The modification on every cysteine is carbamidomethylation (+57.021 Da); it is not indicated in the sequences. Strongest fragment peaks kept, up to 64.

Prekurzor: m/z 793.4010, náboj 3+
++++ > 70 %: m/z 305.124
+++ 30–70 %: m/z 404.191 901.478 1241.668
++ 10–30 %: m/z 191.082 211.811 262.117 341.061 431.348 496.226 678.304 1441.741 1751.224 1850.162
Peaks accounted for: {"191.082": "b1", "305.124": "b2", "404.191": "b3", "901.478": "y8", "1241.668": "y12"}
Leading candidate: [+43.0058]-FNVFGDMGILPAATPIANEMVK - 40%
Neutral mass: 2377.181 Da

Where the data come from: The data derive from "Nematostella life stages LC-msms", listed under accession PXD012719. The specimen is from Nematostella vectensis. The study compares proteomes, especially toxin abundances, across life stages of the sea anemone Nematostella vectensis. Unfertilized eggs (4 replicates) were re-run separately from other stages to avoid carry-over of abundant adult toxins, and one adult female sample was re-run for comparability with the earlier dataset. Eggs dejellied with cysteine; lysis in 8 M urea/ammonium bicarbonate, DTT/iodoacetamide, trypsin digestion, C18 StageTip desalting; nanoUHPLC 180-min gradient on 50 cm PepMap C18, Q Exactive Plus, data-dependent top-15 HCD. The sample was digested using trypsin. The peak lists were processed by MaxQuant, which moves fragments of known charge to their 1+ m/z.